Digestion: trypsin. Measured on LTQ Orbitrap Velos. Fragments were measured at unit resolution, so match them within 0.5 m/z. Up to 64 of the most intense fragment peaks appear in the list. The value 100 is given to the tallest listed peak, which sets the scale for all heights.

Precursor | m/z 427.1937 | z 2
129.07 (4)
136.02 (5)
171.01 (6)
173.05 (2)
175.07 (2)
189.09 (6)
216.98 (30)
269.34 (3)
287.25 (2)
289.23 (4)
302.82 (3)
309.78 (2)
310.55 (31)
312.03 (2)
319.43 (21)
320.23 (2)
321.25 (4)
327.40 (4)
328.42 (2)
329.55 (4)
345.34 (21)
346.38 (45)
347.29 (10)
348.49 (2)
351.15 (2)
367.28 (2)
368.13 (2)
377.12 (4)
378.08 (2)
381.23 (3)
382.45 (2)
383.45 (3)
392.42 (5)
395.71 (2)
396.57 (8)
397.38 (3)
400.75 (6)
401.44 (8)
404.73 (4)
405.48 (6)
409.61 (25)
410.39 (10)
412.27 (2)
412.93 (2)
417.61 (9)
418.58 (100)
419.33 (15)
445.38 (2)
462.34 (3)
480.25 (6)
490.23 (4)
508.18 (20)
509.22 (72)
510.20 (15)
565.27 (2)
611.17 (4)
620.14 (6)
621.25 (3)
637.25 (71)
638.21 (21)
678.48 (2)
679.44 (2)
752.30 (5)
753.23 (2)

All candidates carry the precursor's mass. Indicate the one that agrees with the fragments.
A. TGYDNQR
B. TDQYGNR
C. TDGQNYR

B = TDQYGNR. The b and y ion matches total 7 for A, 13 for B and 7 for C.

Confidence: secure, 99%
Peak assignments:
136.02	immonium Y
175.07	y1
189.09	a2
216.98	b2
289.23	y2
319.43	y5(2+)
345.34	b3
346.38	y3
418.58	p-H2O(2+)
490.23	b4-H2O
508.18	b4
509.22	y4
510.20	y4+i
565.27	b5
637.25	y5
638.21	y5+i
752.30	y6
753.23	y6+i